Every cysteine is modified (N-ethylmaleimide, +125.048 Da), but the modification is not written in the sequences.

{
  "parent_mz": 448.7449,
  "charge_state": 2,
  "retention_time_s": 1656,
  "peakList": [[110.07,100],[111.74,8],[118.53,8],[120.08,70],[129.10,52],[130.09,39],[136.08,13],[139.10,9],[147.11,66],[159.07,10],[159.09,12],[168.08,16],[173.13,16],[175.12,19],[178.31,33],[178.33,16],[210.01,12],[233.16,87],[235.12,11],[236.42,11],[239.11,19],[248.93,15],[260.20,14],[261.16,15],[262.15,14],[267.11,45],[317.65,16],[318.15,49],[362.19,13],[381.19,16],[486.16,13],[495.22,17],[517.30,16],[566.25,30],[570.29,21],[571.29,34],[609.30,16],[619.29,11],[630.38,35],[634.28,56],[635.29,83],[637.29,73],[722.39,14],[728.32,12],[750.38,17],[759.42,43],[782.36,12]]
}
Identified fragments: y1 +K at 147.11, y2 +L at 260.20, y5 +DAA at 517.30, y6 +I at 630.38, y7 +E at 759.42, b2 +HE at 267.11, b4 +ID at 495.22, b5 +A at 566.25, b6 +A at 637.29, b7 +L at 750.38, y1-H2O at 129.10, y1-NH3 at 130.09, b3-H2O at 362.19, b6-H2O at 619.29, a2 at 239.11, a7 at 722.39, immonium H at 110.07
Leading candidate: HEIDAALK
Confidence: 99%
Explained intensity: 46% | Bond coverage: 7 of 7 | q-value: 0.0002 | Protein: BY PROTMAP: gi|472581615|gb|EMS19343.1| 20S proteasome subunit alpha 3 [Rhodosporidium toruloides NP11] gi|647403034|emb|CDR49208.1| RHTO0S24e00738g1_1 [Rhodosporidium toruloides] (FGENESH: predicted gene_9.484, A0A0K3CKT1) | Protein positions: 295-302 | Observed mass: 895.475 Da | Residues whose order the peaks leave open: none

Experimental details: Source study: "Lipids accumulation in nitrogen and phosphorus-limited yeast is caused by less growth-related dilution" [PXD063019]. The study covers Yarrowia lipolytica and Rhodotorula toruloides. Conditions of this sample: strain: IFO0880; material: cells; method: label-free data-dependent acquisition, Orbitrap Fusion Lumos. Protease used: trypsin. Fragmentation: HCD.